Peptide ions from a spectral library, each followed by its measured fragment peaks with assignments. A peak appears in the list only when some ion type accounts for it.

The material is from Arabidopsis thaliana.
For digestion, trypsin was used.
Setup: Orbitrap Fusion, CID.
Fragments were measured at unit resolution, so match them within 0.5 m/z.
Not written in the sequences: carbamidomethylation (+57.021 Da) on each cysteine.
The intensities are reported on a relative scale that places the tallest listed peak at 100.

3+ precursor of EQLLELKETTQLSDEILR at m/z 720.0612
mz:466.42 int:22 "b(4)-H2O"
mz:530.37 int:15 "y(4)"
mz:645.46 int:29 "y(5)"
mz:732.39 int:100 "y(6)"
mz:733.39 int:45 "y(6) isotope"
mz:773.90 int:36 "y(13) 2+"
mz:838.37 int:31 "y(14) 2+"
mz:845.65 int:41 "y(7)"
mz:846.47 int:23 "y(7) isotope"
mz:894.52 int:32 "y(15) 2+"
mz:951.04 int:19 "y(16) 2+"
Certainty: high

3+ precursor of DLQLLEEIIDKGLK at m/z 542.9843
mz:201.13 int:20 "a(2)"
mz:229.21 int:13 "b(2)"
mz:339.18 int:6 "b(3)-H2O"
mz:357.31 int:4 "b(3)"
mz:358.15 int:1 "b(3) isotope"
mz:445.36 int:3 "y(4)"
mz:458.44 int:2 "y(8) 2+"
mz:470.38 int:4 "b(4)"
mz:579.36 int:18 "y(10) 2+"
mz:635.91 int:55 "y(11) 2+"
mz:699.99 int:100 "y(12) 2+"
Certainty: high

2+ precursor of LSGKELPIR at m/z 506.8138
mz:175.21 int:19 "y(1)"
mz:385.36 int:37 "y(3)"
mz:406.77 int:45 "y(7) 2+"
mz:450.30 int:80 "y(8) 2+"
mz:497.23 int:62 "b(5)-H2O"
mz:497.71 int:100 "parent-H2O 2+"
mz:627.41 int:62 "y(5)"
mz:812.56 int:14 "y(7)"
Certainty: high

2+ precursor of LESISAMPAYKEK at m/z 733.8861
mz:312.28 int:16 "b(3)-H2O"
mz:404.22 int:15 "y(3)"
mz:567.42 int:18 "y(4)"
mz:601.37 int:31 "b(6)"
mz:612.88 int:95 "y(11) 2+"
mz:714.44 int:21 "b(7)-H2O"
mz:724.78 int:57 "parent-H2O 2+"
mz:866.48 int:53 "y(7)"
mz:937.53 int:31 "y(8)"
mz:938.44 int:18 "y(8) isotope"
mz:1024.59 int:100 "y(9)"
mz:1025.49 int:23 "y(9) isotope"
mz:1224.54 int:25 "y(11)"
Certainty: high